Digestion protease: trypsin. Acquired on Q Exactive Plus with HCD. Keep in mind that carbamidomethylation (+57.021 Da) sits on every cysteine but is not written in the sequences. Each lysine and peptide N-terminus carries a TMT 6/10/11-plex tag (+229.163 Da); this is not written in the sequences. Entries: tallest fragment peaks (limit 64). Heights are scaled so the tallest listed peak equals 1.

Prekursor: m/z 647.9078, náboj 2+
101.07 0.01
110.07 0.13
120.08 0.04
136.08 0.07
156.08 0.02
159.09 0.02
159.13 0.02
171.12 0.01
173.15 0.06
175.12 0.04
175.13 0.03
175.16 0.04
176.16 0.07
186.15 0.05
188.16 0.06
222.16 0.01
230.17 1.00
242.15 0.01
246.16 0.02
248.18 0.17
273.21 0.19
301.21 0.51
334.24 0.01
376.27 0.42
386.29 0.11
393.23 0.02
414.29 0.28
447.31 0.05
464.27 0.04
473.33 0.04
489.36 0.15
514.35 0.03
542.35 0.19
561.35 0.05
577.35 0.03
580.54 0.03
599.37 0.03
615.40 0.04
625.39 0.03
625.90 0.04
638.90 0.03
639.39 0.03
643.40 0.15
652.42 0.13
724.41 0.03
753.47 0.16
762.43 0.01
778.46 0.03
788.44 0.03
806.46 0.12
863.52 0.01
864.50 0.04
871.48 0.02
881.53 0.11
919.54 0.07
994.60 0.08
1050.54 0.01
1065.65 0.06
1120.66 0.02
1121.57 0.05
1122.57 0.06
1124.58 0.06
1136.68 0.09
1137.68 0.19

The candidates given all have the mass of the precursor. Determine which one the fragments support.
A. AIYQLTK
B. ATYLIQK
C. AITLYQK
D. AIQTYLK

The answer is AIQTYLK, option D. Matched fragment ions of the b and y series: 7 for A, 4 for B, 6 for C and 12 for D.

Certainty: 99%
Peak identities: 101.07 (imm(Q)); 136.08 (imm(Y)); 230.17 (cleaved tag); 242.15 (IQ internal); 273.21 (a1); 301.21 (b1); 376.27 (y1); 386.29 (a2); 414.29 (b2); 489.36 (y2); 514.35 (a3); 542.35 (b3); 615.40 (a4); 625.39 (b4-H2O); 638.90 (p-H2O 2+); 639.39 (p-NH3 2+); 643.40 (b4); 652.42 (y3); 753.47 (y4); 778.46 (a5); 788.44 (b5-H2O); 806.46 (b5); 863.52 (y5-H2O); 864.50 (y5-NH3); 881.53 (y5); 919.54 (b6); 994.60 (y6)